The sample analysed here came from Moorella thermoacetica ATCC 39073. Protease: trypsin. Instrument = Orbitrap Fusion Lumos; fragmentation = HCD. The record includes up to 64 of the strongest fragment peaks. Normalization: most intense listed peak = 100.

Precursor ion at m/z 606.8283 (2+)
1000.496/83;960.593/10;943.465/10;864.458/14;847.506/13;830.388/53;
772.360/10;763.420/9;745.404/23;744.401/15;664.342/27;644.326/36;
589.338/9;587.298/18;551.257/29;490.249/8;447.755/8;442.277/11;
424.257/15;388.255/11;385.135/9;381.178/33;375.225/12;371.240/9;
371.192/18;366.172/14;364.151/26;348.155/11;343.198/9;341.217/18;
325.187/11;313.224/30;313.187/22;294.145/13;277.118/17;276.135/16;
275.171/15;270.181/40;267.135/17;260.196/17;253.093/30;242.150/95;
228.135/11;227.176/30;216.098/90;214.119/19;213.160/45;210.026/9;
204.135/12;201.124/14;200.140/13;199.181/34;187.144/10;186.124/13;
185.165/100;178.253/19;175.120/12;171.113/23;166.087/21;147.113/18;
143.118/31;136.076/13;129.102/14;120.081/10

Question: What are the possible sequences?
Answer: LVGLGEGPDDLK, 0.99

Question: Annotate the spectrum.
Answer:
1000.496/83 y10;960.593/10 n/a;943.465/10 y9;864.458/14 n/a;847.506/13 n/a;830.388/53 y8;
772.360/10 n/a;763.420/9 n/a;745.404/23 n/a;744.401/15 n/a;664.342/27 n/a;644.326/36 y6;
589.338/9 n/a;587.298/18 y5;551.257/29 n/a;490.249/8 y4;447.755/8 n/a;442.277/11 n/a;
424.257/15 n/a;388.255/11 n/a;385.135/9 int(GPDD);381.178/33 n/a;375.225/12 y3;371.240/9 n/a;
371.192/18 n/a;366.172/14 n/a;364.151/26 n/a;348.155/11 n/a;343.198/9 n/a;341.217/18 n/a;
325.187/11 n/a;313.224/30 n/a;313.187/22 n/a;294.145/13 n/a;277.118/17 n/a;276.135/16 n/a;
275.171/15 n/a;270.181/40 b3;267.135/17 n/a;260.196/17 y2;253.093/30 n/a;242.150/95 n/a;
228.135/11 int(GLG);227.176/30 n/a;216.098/90 n/a;214.119/19 n/a;213.160/45 b2;210.026/9 n/a;
204.135/12 n/a;201.124/14 n/a;200.140/13 n/a;199.181/34 n/a;187.144/10 n/a;186.124/13 n/a;
185.165/100 a2;178.253/19 n/a;175.120/12 n/a;171.113/23 n/a;166.087/21 n/a;147.113/18 y1;
143.118/31 n/a;136.076/13 n/a;129.102/14 y1-H2O;120.081/10 n/a

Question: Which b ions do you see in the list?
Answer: b2 and b3.

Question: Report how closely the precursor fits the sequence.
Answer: The computed m/z is 606.8272; the error is therefore +1.9 ppm.

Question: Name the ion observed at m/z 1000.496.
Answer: m/z 1000.496 is assigned as y10, that is, the last 10 residues (GLGEGPDDLK), charge 1+.

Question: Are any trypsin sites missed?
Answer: The peptide contains none.